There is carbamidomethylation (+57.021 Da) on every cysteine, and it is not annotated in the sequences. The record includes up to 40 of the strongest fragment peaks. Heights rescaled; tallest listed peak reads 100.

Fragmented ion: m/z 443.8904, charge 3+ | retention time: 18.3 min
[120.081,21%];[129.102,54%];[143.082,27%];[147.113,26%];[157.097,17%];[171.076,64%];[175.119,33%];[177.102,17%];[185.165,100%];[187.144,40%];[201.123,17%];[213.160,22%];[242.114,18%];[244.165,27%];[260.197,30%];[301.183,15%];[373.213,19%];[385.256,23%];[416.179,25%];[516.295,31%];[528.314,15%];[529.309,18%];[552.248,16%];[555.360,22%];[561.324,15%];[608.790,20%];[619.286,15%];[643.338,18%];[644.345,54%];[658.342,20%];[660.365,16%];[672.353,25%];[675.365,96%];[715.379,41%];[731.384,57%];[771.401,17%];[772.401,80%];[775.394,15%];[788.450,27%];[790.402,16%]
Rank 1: LLDRDPCDAVR, probability 0.90
Modified residues: only the fixed ones
Calculated mass: 1328.6507 Da
Error: -1.0 ppm
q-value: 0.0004
Protein match: Hsp70-binding protein 1 (HSPBP1, Q2KJ77)
Measured neutral mass: 1328.649 Da
Peak annotations: y1 175.12, y10(2+) 608.79, y9(2+) 552.25

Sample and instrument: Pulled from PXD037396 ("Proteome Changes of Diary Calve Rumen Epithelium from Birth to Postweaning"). The origin of the sample is Bos taurus. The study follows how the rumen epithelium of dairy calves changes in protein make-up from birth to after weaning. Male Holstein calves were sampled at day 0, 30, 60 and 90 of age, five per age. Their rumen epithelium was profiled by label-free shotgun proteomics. The sample: strain: Holstein; material: rumen epithelium. The digest was prepared with trypsin. Spectra were acquired by HCD fragmentation; the instrument was Q Exactive HF.